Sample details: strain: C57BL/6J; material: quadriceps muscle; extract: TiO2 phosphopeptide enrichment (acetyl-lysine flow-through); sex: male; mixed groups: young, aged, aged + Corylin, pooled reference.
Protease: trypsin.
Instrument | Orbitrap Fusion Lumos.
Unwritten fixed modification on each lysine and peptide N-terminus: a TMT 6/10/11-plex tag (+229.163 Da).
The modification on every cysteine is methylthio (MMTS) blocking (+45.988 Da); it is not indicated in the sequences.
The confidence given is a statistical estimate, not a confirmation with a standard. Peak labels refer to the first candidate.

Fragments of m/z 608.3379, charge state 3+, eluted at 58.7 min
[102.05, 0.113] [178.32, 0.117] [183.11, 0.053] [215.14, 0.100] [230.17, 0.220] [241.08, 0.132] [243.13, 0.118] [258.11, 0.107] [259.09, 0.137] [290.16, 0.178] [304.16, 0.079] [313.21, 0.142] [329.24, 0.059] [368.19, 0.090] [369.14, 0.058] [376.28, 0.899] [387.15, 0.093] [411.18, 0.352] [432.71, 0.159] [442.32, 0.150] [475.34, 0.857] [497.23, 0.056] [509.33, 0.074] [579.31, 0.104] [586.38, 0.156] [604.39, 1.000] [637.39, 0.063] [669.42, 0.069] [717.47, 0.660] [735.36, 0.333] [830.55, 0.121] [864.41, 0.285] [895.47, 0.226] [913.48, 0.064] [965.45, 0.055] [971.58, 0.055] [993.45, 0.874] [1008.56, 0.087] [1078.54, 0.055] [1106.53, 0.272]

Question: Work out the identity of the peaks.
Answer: 376.28 [y1 +K], 475.34 [y2 +V], 604.39 [y3 +E], 717.47 [y4 +I], 830.55 [y5 +I], 411.18 [b1 +T(+79.97)], 735.36 [b4 +PVQ], 864.41 [b5 +E], 993.45 [b6 +E], 1106.53 [b7 +I], 586.38 [y3-H2O], 509.33 [b3-H3PO4], 637.39 [b4-H3PO4], 895.47 [b6-H3PO4], 1008.56 [b7-H3PO4], 579.31 [a3], 965.45 [a6], 1078.54 [a7], 215.14 [internal-EI-CO], 241.08 [internal-EE-H2O], 243.13 [internal-EI], 258.11 [internal-QE], 259.09 [internal-EE], 369.14 [internal-QEE-H2O], 387.15 [internal-QEE], 102.05 [Imm-E], 230.17 [cleaved tag]

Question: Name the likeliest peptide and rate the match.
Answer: T(+79.97)PVQEEIIEVK, 0.99

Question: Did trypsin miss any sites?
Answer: There are none.